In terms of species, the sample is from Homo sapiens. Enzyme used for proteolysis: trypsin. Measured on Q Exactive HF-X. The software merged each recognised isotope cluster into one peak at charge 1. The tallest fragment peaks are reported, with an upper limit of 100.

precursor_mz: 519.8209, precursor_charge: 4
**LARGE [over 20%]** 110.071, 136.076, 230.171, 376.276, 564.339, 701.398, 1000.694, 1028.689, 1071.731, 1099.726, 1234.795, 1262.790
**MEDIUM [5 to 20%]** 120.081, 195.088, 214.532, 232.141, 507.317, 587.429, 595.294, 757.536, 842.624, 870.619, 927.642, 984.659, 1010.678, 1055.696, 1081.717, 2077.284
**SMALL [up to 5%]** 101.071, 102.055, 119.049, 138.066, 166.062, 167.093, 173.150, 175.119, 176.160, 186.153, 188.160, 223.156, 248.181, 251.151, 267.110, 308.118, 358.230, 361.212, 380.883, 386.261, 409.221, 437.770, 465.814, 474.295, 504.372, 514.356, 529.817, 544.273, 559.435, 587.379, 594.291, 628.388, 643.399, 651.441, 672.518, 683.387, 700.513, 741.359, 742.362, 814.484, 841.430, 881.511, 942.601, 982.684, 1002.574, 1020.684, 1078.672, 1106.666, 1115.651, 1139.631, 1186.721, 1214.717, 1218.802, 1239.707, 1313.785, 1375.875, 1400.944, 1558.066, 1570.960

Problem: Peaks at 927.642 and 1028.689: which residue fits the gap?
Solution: Measured gap 101.047 versus residue mass 101.048: a match to threonine (T).

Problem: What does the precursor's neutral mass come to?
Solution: Multiplying (m/z − 1.00728) by 4 gives a neutral mass of 2075.254 Da.

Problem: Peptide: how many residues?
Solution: The peptide is 13 residues long.

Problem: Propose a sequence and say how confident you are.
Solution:
  [+229.1629]-K[+229.1629]LGLGTAYIHGMK[+229.1629], probability 0.99

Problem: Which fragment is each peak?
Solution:
376.276	y1
507.317	y2
564.339	y3
701.398	y4
814.484	y5
587.429	b1
700.513	b2
757.536	b3
870.619	b4
927.642	b5
1028.689	b6
1099.726	b7
1262.790	b8
1375.875	b9
683.387	y4-H2O
1010.678	b6-H2O
1081.717	b7-H2O
559.435	a1
672.518	a2
842.624	a4
1000.694	a6
1071.731	a7
1234.795	a8
167.093	internal-HG-CO
195.088	internal-HG
223.156	internal-IH-CO
251.151	internal-IH
110.071	immonium H
136.076	immonium Y
230.171	whole tag

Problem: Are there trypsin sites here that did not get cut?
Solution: It contains 1, located after K1.

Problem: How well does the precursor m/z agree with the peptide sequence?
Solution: We calculate m/z 519.8206, so the error is +0.5 ppm.

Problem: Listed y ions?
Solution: y1, y2, y3, y4 and y5.

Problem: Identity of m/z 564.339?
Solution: The annotation at m/z 564.339 is y3, which stands for the last 3 residues (GMK), charge 1+.